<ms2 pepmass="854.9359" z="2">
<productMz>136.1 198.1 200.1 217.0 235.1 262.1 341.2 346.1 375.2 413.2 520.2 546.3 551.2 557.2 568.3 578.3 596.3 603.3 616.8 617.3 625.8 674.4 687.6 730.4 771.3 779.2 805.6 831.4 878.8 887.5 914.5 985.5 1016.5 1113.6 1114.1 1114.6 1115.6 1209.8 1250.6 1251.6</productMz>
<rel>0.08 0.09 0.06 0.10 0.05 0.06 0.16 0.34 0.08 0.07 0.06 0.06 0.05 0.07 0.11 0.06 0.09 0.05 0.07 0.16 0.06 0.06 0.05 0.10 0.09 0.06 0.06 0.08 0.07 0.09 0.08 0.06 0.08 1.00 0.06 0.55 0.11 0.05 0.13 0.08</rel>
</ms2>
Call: TDEIHPENVWLLSR
Match confidence: very high, 99%
Formula: C76H117N21O24
Protein match: Cyanophycin synthetase (Tery_1965, Q113V7)
Neutral mass: 1707.857 Da
Residues the ladder does not order: T1-D2, N8-V9, W10-L11, S13-R14
Interpreted peaks:
- y2 +SR, 262.1
- y3 +L, 375.2
- y5 +WL, 674.4
- y7 +NV, 887.5
- y8 +E, 1016.5
- y9 +P, 1113.6
- y9++, 557.2
- y10 +H, 1250.6
- y10++, 625.8
- b2 +TD, 217.0
- b3 +E, 346.1
- b5 +IH, 596.3
- y10-H2O++, 616.8
- b2-NH3, 200.1
- b5-H2O, 578.3
- a5, 568.3
- y10 isotope, 1251.6

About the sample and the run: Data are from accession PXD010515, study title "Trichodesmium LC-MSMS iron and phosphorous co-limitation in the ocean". Sampled organism(s): Trichodesmium erythraeum IMS101. The sample: strain: IMS101. Protein cleavage by trypsin. The experiment used Orbitrap Fusion as its mass spectrometer. Fragments were measured at unit resolution, so match them within 0.5 m/z.